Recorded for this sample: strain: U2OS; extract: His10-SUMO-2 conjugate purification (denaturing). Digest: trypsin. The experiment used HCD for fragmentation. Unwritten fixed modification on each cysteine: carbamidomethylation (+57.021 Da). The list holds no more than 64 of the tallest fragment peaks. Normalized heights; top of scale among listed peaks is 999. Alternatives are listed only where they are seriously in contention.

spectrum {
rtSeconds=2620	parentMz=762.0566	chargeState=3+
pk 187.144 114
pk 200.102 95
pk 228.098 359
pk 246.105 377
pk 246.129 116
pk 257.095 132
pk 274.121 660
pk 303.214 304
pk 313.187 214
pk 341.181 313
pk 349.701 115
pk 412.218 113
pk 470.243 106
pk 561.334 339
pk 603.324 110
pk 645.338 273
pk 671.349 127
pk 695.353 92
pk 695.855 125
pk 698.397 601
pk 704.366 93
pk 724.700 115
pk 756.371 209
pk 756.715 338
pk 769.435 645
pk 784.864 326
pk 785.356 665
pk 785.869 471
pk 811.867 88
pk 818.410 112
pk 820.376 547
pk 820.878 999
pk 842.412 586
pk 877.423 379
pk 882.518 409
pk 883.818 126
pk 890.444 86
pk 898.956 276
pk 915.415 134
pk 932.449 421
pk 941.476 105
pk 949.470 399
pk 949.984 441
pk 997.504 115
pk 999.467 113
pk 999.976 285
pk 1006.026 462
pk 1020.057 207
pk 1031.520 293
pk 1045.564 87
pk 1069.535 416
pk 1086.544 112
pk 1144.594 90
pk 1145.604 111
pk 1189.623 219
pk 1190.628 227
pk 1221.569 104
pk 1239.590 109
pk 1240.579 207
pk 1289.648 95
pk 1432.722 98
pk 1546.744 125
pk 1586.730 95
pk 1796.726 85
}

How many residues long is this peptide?
20 residues long.

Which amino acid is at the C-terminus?
K, that is, lysine.

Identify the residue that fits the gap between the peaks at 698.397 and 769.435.
The interval measures 71.038 and matches alanine (A), residue mass 71.037.

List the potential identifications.
LCLTLHNNEGSYLAHTQGKK
Reliability: firm
Other contenders: none found

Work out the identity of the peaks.
785.356 b(14)-NH3²⁺; 274.121 b(2); 769.435 y(7); 698.397 y(6); 842.412 y(15)²⁺; 1006.026 y(18)²⁺; 1069.535 b(19)²⁺; 882.518 y(8); 949.470 y(17)²⁺; 561.334 y(5); 898.956 y(16)²⁺; 1190.628 y(11) iso1; 1189.623 y(11); 756.371 precursor-NH3³⁺; 1546.744 y(14); 246.129 a(2); 997.504 y(18)-NH3²⁺; 349.701 y(6)²⁺; 1239.590 b(11); 470.243 b(4)-H2O; 1221.569 b(11)-H2O; 1432.722 y(13); 1045.564 y(9); 890.444 y(16)-NH3²⁺

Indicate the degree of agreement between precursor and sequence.
The computed m/z is 762.0549; the error is therefore +2.2 ppm.

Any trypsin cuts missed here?
It contains 1, located after K19.

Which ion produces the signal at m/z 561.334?
mz=561.334; ion=y(5); description=the last 5 residues (TQGKK), charge 1+